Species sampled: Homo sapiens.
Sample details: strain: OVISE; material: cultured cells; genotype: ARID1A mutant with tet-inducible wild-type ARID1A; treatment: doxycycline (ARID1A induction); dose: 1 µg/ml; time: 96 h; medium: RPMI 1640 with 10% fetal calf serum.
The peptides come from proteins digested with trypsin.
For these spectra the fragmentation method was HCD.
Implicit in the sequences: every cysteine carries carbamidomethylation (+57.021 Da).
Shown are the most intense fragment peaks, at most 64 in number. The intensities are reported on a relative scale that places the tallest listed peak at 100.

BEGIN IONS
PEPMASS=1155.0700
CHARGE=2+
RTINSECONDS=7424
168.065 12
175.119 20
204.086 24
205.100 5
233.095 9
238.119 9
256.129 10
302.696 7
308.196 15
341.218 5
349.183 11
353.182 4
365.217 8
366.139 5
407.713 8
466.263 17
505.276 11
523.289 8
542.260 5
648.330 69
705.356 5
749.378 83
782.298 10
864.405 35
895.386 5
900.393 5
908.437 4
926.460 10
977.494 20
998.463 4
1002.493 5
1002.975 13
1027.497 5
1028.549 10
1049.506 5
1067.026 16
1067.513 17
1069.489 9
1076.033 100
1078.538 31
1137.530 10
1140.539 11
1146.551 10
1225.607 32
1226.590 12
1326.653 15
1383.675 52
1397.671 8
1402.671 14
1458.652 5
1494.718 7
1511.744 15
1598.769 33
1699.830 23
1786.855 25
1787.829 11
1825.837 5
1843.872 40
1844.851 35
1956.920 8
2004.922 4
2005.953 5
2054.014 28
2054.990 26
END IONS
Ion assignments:
175.119: y1 +R
349.183: y3 +SS
648.330: y6 +PTT
749.378: y7 +T
864.405: y8 +D
977.494: y9 +L
1078.538: y10 +T
1225.607: y11 +F
1326.653: y12 +T
1383.675: y13 +G
1511.744: y14 +Q
1598.769: y15 +S
1699.830: y16 +T
1786.855: y17 +S
1843.872: y18 +G
2054.014: y20 +PL
1027.497: y20++
1076.033: y21++ +P
256.129: b3 +TGP
353.182: b4 +P
466.263: b5 +L
523.289: b6 +G
926.460: b10
1494.718: y14-NH3
1825.837: y18-H2O
1067.026: y21-H2O++
238.119: b3-H2O
505.276: b6-H2O
908.437: b10-H2O
1067.513: b12-NH3
1146.551: p-NH3++
308.196: internal PPL
365.217: internal GPPL
Ranked matches:
* TGPPLGSTSQGTFTLDTPTTSSR 99%
Elemental formula: C97H157N27O38
Monoisotopic mass: 2308.1183 Da
Mass error: +3.1 ppm
Matched intensity: 73%
Backbone bonds with an ion: 18 of 22
Source protein: Mucin-16 (MUC16, Q8WXI7)
Location: 6739-6761
Species: Homo sapiens
Observed mass: 2308.125 Da
Order not fixed by the main ion series: T1-G2, P18-T20